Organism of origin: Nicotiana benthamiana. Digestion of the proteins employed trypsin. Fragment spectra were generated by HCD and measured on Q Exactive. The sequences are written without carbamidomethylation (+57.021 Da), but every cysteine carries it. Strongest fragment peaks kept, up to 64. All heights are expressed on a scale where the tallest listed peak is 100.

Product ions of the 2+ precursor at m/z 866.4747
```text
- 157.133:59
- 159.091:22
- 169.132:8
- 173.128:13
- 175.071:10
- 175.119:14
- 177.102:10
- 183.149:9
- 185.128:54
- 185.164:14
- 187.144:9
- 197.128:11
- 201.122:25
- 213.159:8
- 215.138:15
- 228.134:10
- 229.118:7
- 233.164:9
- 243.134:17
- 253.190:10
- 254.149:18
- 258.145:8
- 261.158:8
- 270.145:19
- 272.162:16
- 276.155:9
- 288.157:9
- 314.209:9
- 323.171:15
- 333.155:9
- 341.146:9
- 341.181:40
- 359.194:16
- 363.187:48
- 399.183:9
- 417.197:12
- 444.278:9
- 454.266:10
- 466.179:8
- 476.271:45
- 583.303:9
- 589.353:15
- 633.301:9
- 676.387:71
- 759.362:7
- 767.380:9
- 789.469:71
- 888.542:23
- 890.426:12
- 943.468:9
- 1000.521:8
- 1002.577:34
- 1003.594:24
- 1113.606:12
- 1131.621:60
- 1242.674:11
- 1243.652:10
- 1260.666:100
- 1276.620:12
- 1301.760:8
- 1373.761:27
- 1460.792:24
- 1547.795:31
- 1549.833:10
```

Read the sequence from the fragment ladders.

Precursor m/z 866.4747, charge 2+, neutral mass 1730.935 Da.

Reading the y ions from the C-terminus, with water plus a proton (19.018) as the start:
y2 276.155: +257.137 = possibly E + K, or R + T (order not shown)
y3 363.187: +87.032 = S
y4 476.271: +113.084 = L/I
y5 589.353: +113.082 = L/I
y6 676.387: +87.034 = S
y7 789.469: +113.082 = L/I
y8 888.542: +99.073 = V
y9 1002.577: +114.035 = N
y10 1131.621: +129.044 = E
y11 1260.666: +129.045 = E
y12 1373.761: +113.095 = L/I
y13 1460.792: +87.031 = S
What is left from the last y ion to MH+: 271.15 = unidentified residues

Reading the b ions from the N-terminus, with a proton (1.007) as the start:
b2 185.128: +184.121 = possibly A + L/I (order not shown)
b3 272.162: +87.034 = S
b4 359.194: +87.032 = S
b 943.468: +584.274 = unidentified residues

Partial sequence: [184.121]SSLEENVLSLLS[257.137]. L is written for L/I.

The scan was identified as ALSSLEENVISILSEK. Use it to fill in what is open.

184.121 = AL (calculated 184.121)
257.137 = EK (calculated 257.138)
Calculated mass 1730.930 Da; observed 1730.935 Da.

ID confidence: 0.99
Identified fragments: 276.155 = y2 | 363.187 = y3 | 476.271 = y4 | 589.353 = y5 | 676.387 = y6 | 789.469 = y7 | 888.542 = y8 | 1002.577 = y9 | 1131.621 = y10 | 1260.666 = y11 | 1373.761 = y12 | 1460.792 = y13 | 1547.795 = y14 | 185.128 = b2 | 272.162 = b3 | 359.194 = b4 | 943.468 = b9 | 258.145 = y2-H2O | 1113.606 = y10-H2O | 1242.674 = y11-H2O | 1243.652 = y11-NH3 | 254.149 = b3-H2O | 341.181 = b4-H2O | 454.266 = b5-H2O | 583.303 = b6-H2O | 157.133 = a2 | 173.128 = int. LS-CO | 175.071 = int. SS | 185.164 = int. VI-CO | 201.122 = int. LS | 213.159 = int. VI | 215.138 = int. LE-CO | 243.134 = int. LE | 270.145 = int. LSS-H2O | 288.157 = int. LSS | 314.209 = int. ISI | 417.197 = int. SSLE